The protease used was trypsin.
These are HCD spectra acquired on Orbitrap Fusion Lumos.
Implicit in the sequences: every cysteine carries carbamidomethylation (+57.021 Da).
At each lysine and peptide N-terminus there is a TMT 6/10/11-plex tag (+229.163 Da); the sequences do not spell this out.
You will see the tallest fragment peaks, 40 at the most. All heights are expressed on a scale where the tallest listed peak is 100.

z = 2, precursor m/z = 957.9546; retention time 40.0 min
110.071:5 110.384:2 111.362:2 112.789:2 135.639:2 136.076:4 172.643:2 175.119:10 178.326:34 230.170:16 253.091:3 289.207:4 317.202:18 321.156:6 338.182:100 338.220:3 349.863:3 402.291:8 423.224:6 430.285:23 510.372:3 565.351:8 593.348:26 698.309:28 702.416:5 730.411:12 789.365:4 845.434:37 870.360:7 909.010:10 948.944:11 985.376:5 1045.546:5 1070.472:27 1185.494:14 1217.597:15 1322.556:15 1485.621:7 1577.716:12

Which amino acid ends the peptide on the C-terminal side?
R = arginine.

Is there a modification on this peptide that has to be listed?
No modification to report.

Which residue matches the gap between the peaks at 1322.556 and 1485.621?
The residue mass of tyrosine (Y) is 163.063, which matches the gap of 163.065.

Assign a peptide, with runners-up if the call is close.
SLYHDISGDTSGDYR (confidence 99%)

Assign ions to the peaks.
110.071 [imm. H] | 136.076 [imm. Y] | 175.119 [y1] | 230.170 [cleaved tag] | 253.091 [HD internal] | 289.207 [a1] | 317.202 [b1] | 321.156 [y2-NH3] | 338.182 [y2] | 402.291 [a2] | 430.285 [b2] | 565.351 [a3] | 593.348 [b3] | 698.309 [y6] | 702.416 [a4] | 730.411 [b4] | 789.365 [b13++] | 845.434 [b5] | 870.360 [y8] | 948.944 [p-H2O++] | 1045.546 [b7] | 1070.472 [y10] | 1185.494 [y11] | 1217.597 [b9] | 1322.556 [y12] | 1485.621 [y13] | 1577.716 [b13]

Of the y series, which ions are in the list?
y1, y2, y6, y8, y10, y11, y12 and y13.